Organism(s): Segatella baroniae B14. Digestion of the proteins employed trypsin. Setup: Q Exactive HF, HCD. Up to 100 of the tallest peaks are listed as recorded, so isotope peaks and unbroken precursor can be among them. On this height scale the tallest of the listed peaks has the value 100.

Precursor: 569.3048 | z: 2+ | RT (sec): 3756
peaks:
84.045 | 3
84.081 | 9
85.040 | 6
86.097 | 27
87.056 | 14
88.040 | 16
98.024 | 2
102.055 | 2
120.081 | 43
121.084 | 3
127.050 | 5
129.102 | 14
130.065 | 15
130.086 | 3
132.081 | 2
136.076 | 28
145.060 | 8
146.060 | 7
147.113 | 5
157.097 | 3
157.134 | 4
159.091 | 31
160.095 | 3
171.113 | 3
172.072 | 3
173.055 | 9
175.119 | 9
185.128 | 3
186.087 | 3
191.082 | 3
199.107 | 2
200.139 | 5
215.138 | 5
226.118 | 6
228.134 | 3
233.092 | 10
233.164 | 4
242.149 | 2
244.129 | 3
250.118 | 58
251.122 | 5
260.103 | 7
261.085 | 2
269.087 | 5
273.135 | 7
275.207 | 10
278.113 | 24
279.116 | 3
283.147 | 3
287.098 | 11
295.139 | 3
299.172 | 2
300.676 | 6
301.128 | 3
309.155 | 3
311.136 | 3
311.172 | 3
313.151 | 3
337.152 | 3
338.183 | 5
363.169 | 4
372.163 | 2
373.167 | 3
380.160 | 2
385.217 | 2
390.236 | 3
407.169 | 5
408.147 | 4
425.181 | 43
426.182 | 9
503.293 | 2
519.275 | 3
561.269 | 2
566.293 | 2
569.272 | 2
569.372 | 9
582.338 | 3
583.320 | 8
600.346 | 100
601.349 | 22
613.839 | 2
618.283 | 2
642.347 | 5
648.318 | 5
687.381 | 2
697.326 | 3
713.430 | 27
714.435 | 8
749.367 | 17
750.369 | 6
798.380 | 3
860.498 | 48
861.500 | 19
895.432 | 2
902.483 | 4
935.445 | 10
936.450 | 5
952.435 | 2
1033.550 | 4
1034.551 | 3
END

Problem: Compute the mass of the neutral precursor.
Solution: A neutral mass of 1136.595 Da follows from (m/z − 1.00728) × 2.

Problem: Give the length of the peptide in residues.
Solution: Its length is 9 residues.

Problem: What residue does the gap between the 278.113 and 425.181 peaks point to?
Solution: Here the gap is 147.068, a match for phenylalanine (F) with its residue mass of 147.068.

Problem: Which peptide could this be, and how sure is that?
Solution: NYFIPTNLR
ID confidence: almost certain
Competing matches: -

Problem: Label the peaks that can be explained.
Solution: 600.35: y5, 250.12: a2, 860.50: y7, 425.18: b3, 120.08: immonium F, 136.08: immonium Y, 713.43: y6, 86.10: immonium L/I, 278.11: b2, 601.35: y5 isotope, 861.50: y7 isotope, 87.06: a1, 175.12: y1, 426.18: b3 isotope, 583.32: y5-NH3, 714.44: y6 isotope, 260.10: b2-H2O, 300.68: y5++, 200.14: internal-NL-CO, 407.17: b3-H2O, 251.12: a2 isotope, 311.14: internal-YF, 313.15: internal-PTN, 228.13: internal-NL, 582.34: y5-H2O, 295.14: internal-PTN-H2O, 121.08: immonium F isotope, 279.12: b2 isotope, 171.11: internal-PT-CO, 261.09: b2-NH3, 503.29: y4, 199.11: internal-PT, 385.22: y3-NH3
Apparently also in the isolation window: DGNLANWWTEEDKK (3+, m/z 569.27): 147.11: y1, 173.06: b2, 275.21: y2, 287.10: b3, 390.24: y3, 519.28: y4, 648.32: y5, 749.37: y6, 935.45: y7